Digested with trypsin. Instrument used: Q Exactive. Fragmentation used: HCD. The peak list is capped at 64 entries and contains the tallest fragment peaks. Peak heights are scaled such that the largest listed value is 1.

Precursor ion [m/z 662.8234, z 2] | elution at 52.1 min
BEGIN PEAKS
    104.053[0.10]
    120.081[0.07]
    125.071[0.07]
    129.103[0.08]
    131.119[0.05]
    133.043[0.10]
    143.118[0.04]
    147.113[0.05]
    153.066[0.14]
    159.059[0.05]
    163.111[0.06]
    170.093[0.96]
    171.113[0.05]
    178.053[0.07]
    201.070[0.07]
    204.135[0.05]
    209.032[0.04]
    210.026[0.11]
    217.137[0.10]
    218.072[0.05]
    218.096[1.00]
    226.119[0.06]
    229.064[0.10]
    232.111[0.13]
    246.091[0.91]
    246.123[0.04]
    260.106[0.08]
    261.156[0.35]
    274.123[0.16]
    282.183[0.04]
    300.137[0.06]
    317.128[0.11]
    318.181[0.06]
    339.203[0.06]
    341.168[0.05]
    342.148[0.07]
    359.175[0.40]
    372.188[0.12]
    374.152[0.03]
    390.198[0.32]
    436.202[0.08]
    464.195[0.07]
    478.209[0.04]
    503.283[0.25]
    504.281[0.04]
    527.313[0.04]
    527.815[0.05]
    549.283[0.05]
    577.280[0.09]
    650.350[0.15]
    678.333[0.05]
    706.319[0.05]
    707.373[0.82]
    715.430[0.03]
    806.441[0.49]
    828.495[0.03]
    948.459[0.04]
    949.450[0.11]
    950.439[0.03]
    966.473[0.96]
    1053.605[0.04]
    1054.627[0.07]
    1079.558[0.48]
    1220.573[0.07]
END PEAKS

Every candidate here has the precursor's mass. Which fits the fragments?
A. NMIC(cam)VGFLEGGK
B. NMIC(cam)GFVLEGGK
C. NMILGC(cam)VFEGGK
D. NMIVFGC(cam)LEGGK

Select A (NMIC(cam)VGFLEGGK).

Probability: 99%
Fragment matches:
218.096: a2
966.473: y9
246.091: b2
707.373: y7
806.441: y8
1079.558: y10
359.175: b3
261.156: y3
390.198: y4
503.283: y5
274.123: internal IC(cam)
650.350: y6
232.111: internal C(cam)V-CO
372.188: y4-H2O
317.128: internal C(cam)VG
949.450: y9-NH3
133.043: immonium C(cam)
104.053: immonium M
229.064: b2-NH3
129.103: y1-H2O
260.106: internal C(cam)V
464.195: internal C(cam)VGF
120.081: immonium F
342.148: b3-NH3
318.181: internal GFL
341.168: b3-H2O
204.135: y2
147.113: y1
948.459: y9-H2O